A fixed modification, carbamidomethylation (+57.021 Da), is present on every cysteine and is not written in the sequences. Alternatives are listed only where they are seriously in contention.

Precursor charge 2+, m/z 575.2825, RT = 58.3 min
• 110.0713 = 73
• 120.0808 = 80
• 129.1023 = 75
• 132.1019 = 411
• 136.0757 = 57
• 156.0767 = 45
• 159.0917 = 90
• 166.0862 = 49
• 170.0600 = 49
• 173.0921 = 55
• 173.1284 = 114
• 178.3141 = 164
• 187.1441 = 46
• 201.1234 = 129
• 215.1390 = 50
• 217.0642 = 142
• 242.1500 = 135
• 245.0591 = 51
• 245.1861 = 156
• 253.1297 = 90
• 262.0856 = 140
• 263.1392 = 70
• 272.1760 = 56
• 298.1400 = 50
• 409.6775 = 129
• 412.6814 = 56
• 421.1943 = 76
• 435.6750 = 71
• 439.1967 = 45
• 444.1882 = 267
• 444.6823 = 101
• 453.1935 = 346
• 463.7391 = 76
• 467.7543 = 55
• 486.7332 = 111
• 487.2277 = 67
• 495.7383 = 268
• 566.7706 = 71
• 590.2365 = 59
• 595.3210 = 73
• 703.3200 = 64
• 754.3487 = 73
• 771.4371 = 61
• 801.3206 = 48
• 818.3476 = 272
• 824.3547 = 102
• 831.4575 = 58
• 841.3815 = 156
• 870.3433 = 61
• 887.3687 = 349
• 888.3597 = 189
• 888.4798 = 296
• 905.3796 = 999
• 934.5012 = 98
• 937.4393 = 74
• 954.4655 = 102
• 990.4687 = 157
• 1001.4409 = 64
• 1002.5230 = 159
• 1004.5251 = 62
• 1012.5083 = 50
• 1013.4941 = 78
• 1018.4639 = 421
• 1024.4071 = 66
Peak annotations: y1 +L at 132.10 | y2 +L at 245.19 | y7 at 831.46 | y8 +G at 888.48 | y9 +N at 1002.52 | b2 +M[Oxidation]N at 262.09 | b5 +GDR at 590.24 | b6 +I at 703.32 | b7 +D at 818.35 | b7^2 at 409.68 | b8 +S at 905.38 | b8^2 at 453.19 | b9 +L at 1018.46 | b2-NH3 at 245.06 | b7-CH4SO at 754.35 | b7-NH3 at 801.32 | b8-CH4SO at 841.38 | b8-H2O at 887.37 | b8-NH3 at 888.36 | b8-H2O^2 at 444.19 | b8-NH3^2 at 444.68 | b9-CH4SO at 954.47 | b9-NH3 at 1001.44 | a9 at 990.47 | precursor-NH3^2 at 566.77 | internal SL-CO at 173.13 | internal SL at 201.12
Best match: M[Oxidation]NGDRIDSLL
Confidence: 99%
Other contenders: none
PTMs: oxidation on M1
Chemical formula: C46H80N14O18S
Calculated monoisotopic mass: 1148.5496 Da
Precursor error: +0.8 ppm
Explained intensity: 65%
Cleavages seen: 8 of 9
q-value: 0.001
From protein: Clusterin (CLU, P10909)
Observed mass: 1148.550 Da

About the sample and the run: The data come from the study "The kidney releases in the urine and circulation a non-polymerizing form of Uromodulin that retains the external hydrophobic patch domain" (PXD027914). The sample was sourced from Homo sapiens. Conditions of this sample: method: Orbitrap Fusion Lumos, chymotrypsin digest, EThcD. The proteins underwent chymotrypsin digestion. Which fragmentation method? HCD.